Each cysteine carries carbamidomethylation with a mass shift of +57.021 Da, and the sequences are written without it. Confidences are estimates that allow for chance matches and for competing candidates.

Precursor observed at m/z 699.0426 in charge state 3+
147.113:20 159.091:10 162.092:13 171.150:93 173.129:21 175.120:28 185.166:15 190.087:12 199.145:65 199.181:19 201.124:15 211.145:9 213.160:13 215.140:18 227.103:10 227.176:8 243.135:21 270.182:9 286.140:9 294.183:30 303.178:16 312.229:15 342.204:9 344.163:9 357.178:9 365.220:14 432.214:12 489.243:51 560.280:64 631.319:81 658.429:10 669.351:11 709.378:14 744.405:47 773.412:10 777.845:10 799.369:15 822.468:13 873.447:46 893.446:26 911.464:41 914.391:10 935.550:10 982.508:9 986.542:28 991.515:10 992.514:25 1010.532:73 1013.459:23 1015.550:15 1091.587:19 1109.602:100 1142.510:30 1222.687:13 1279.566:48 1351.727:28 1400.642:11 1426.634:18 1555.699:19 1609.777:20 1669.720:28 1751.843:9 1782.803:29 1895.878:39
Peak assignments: 1109.602 (b11), 171.150 (internal VV-CO), 631.319 (y7), 1010.532 (b10), 199.145 (internal VV), 560.280 (y6), 489.243 (y5), 744.405 (y8), 873.447 (y9), 911.464 (b9), 1351.727 (b13), 175.120 (y1), 893.446 (b9-H2O), 992.514 (b10-H2O), 243.135 (internal IE), 1091.587 (b11-H2O), 215.140 (internal IE-CO), 303.178 (y3), 312.229 (internal VVI), 185.166 (internal VI-CO), 213.160 (internal VI), 1222.687 (b12), 342.204 (internal VIE), 211.145 (internal PL)
Ranked matches:
  EAGATRPLDVVIELAAGEGAR - very strong
Modifications: none; Formula: C89H151N27O31; Error: -0.5 ppm; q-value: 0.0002; Protein: D-threonine aldolase (SRIMR7_14470, A0ABY3YZM6); Protein positions: 185-205; Measured neutral mass: 2094.106 Da

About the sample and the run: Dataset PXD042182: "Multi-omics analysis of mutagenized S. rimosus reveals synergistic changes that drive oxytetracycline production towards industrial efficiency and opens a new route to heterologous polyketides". Organism of origin: Streptomyces rimosus subsp. rimosus. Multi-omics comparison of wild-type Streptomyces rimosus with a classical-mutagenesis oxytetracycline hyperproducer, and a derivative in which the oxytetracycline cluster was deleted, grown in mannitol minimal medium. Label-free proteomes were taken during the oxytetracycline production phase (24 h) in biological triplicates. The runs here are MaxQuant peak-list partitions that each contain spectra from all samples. Sample conditions: material: cells. Digestion: trypsin. The peptides were measured on Q Exactive HF. Where isotope peaks gave a fragment's charge, it was converted to its singly charged m/z.